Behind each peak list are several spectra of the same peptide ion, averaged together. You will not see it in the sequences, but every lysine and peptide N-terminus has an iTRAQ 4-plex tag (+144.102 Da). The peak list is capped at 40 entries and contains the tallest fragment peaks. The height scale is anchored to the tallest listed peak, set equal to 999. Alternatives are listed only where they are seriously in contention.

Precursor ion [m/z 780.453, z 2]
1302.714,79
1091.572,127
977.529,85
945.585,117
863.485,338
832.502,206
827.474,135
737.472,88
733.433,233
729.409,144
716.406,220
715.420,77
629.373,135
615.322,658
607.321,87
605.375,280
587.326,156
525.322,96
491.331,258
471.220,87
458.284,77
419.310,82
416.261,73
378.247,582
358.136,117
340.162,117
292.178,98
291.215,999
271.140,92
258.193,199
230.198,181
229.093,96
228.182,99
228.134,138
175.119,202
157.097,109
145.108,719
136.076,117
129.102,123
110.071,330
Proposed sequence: INNELVQNLSK [confident]
Modified residues: only the fixed ones | Elemental formula: C62[13C]6H118N18[15N]2O21 | Intensity explained: 69% | Cleavages seen: 8 of 10
Assignments: [(145.108, "intact tag"), (228.134, "int(VQ)"), (229.093, "int(NN)"), (230.198, "a1"), (258.193, "b1"), (291.215, "y1"), (358.136, "int(NNE)"), (378.247, "y2"), (458.284, "a3"), (471.220, "int(NNEL)"), (491.331, "y3"), (587.326, "a4"), (605.375, "y4"), (615.322, "b4"), (715.420, "y5-18"), (716.406, "y5-17"), (733.433, "y5"), (827.474, "b6"), (832.502, "y6"), (945.585, "y7"), (1302.714, "y10")]

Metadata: The origin of the sample is Plasmodium falciparum. The peptide ions were fragmented by HCD.